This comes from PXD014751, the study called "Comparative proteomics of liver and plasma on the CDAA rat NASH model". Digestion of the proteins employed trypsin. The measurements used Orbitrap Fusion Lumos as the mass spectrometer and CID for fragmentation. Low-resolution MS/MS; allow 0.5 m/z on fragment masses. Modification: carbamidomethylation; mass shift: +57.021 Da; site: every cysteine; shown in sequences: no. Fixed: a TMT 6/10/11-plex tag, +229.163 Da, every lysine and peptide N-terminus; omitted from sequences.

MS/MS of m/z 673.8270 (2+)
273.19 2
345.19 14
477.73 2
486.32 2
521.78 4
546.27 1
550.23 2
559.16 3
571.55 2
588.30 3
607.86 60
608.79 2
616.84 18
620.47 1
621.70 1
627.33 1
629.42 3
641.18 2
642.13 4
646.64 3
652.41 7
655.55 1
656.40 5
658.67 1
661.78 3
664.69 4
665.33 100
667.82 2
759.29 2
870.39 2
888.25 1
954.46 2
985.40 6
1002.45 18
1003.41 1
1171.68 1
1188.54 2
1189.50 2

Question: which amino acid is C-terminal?
Asparagine, i.e. N.

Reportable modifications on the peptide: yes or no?
None.

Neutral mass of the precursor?
1345.639 Da, from (m/z − 1.00728) × 2.

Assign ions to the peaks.
y8 at 759.29, y10 at 1002.45, b1 at 345.19, b3 at 588.30, b8^2 at 521.78, b10^2 at 607.86, y10-NH3 at 985.40, y10 13C at 1003.41

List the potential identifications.
DSRPSQAAGDN
Estimated probability: 99%

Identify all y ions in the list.
y8 and y10.

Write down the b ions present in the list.
b1, b3, b8 and b10.

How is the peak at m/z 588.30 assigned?
m/z 588.30 is b3: the first 3 residues (DSR), charge 1+.